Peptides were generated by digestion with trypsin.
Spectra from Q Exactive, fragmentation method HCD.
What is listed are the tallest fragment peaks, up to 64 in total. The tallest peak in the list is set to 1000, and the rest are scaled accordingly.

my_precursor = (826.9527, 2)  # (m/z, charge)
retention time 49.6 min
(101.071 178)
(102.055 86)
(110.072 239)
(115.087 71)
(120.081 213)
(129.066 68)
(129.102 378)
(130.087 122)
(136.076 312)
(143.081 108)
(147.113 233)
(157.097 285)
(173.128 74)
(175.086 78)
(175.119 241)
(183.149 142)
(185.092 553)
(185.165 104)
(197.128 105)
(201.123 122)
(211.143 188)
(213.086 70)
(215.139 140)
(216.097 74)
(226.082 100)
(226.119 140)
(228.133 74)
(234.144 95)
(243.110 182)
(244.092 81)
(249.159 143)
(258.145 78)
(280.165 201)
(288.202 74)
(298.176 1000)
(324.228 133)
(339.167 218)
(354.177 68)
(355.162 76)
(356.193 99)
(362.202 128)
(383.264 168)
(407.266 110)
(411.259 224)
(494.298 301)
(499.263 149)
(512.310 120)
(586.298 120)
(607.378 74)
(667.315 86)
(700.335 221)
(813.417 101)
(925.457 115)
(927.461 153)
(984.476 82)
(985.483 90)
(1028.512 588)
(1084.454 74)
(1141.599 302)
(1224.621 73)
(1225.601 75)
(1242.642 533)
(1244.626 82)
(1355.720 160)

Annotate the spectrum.
- 147.113: y1
- 362.202: y3
- 499.263: y4
- 586.298: y5
- 700.335: y6
- 813.417: y7
- 927.461: y8
- 1028.512: y9
- 1141.599: y10
- 1242.642: y11
- 1355.720: y12
- 185.092: b2
- 298.176: b3
- 411.259: b4
- 512.310: b5
- 129.102: y1-H2O
- 130.087: y1-NH3
- 258.145: y2-NH3
- 1224.621: y11-H2O
- 1225.601: y11-NH3
- 280.165: b3-H2O
- 494.298: b5-H2O
- 607.378: b6-H2O
- 157.097: a2
- 383.264: a4
- 183.149: internal PL-CO
- 197.128: internal LT-H2O
- 211.143: internal PL
- 215.139: internal LT
- 216.097: internal TN
- 228.133: internal NI
- 324.228: internal PLL
- 101.071: Imm-Q
- 110.072: Imm-H

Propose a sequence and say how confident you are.
SPLLTITNINSHSQK
Confidence in the match: 99%
Not ruled out: none

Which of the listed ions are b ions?
b2, b3, b4 and b5.

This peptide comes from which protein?
FI17817p1 (Tango5, Q9W2S1), residues 58 to 72; it is shared, with other genes numbering 1.

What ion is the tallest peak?
m/z 298.176: b3, the first 3 residues (SPL), charge 1+.

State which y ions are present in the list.
y1, y3, y4, y5, y6, y7, y8, y9, y10, y11 and y12.